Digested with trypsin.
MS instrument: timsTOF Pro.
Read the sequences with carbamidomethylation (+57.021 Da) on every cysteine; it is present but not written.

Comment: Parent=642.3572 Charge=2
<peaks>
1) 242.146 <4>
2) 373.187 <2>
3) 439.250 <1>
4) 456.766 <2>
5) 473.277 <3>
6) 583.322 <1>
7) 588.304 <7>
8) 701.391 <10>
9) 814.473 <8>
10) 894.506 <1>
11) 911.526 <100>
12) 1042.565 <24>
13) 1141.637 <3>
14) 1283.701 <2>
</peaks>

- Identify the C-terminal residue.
  The residue is arginine (R).

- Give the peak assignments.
  473.277 -> y4, 588.304 -> y5 +D, 701.391 -> y6 +L, 814.473 -> y7 +L, 911.526 -> y8 +P, 1042.565 -> y9 +M, 1141.637 -> y10 +V, 242.146 -> b3 +AAV, 373.187 -> b4 +M, 583.322 -> b6 +PL, 894.506 -> y8-17, 1283.701 -> prec, 439.250 -> int(PLLD)

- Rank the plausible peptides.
  1. AAVMPLLDLGQR - 99%